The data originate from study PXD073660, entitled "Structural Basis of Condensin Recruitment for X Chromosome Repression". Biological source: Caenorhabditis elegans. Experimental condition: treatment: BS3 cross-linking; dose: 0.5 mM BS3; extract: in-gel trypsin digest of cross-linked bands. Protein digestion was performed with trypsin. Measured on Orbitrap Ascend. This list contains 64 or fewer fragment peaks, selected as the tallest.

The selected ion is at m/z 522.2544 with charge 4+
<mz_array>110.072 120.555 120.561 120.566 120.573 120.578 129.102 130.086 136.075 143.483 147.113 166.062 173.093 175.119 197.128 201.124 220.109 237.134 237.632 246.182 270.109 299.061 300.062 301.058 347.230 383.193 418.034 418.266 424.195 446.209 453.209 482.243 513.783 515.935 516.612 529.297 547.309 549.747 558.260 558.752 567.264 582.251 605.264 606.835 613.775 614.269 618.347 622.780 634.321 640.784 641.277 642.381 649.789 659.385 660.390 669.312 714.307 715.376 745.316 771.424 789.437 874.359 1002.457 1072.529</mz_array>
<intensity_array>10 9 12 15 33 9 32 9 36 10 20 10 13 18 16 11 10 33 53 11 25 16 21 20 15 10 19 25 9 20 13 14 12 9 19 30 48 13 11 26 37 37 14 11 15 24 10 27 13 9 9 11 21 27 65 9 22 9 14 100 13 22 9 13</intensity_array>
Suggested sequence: VHSEEYEKNQAE(-18.01)IEATVK (confidence 70%)
Peak labels: 147.113: y1 +K, 246.182: y2 +V, 347.230: y3 +T, 418.266: y4 +A, 547.309: y5 +E, 660.390: y6 +I, 771.424: y7 +E(-18.01), 606.835: y11(2+), 237.134: b2 +VH, 453.209: b4 +SE, 582.251: b5 +E, 745.316: b6 +Y, 874.359: b7 +E, 1002.457: b8 +K, 558.752: b9(2+) +N, 622.780: b10(2+) +Q, 129.102: y1-H2O, 130.086: y1-NH3, 201.124: y4-NH3(2+), 529.297: y5-H2O, 642.381: y6-H2O, 549.747: b9-H2O(2+), 613.775: b10-H2O(2+), 614.269: b10-NH3(2+), 649.789: b11-NH3(2+), 173.093: AT internal, 110.072: immonium H, 136.075: immonium Y